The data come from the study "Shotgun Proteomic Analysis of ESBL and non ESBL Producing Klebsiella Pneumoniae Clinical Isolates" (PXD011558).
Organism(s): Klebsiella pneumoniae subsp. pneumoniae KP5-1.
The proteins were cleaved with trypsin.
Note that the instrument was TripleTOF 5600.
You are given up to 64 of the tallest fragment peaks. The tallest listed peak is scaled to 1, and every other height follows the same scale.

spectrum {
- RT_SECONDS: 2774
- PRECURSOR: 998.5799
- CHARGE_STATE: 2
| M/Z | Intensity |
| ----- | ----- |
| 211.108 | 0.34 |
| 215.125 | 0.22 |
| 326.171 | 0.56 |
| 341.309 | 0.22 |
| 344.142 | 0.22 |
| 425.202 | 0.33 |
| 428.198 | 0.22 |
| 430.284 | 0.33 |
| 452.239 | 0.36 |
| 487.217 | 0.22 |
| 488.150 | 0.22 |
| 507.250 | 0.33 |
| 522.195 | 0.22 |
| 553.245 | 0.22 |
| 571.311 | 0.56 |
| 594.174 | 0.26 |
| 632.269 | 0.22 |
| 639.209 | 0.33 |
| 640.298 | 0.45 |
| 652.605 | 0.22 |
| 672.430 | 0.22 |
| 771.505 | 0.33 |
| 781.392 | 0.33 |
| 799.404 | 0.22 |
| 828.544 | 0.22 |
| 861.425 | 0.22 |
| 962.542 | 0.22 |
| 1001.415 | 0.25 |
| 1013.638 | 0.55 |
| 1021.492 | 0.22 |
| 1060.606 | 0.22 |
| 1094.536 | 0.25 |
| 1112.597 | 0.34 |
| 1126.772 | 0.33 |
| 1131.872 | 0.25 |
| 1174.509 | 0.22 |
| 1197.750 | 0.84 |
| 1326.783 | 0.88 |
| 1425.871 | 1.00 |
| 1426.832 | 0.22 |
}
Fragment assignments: 672.430 y6; 771.505 y7; 1013.638 y9; 1197.750 y11; 1326.783 y12; 1425.871 y13; 571.311 b5; 799.404 b7; 1112.597 b10; 326.171 b3-H2O; 781.392 b7-H2O; 1094.536 b10-H2O
Peptide: ELTVQVEALEIVVTALLR, 90%
Elemental formula: C90H158N22O28
Monoisotopic mass: 1995.1616 Da
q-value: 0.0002
From protein: Anti-adapter protein IraP (iraP, A6T5A7)
Neutral mass: 1995.145 Da
Order not fixed by the main ion series: E1-Q5, A8-L9, V13-R18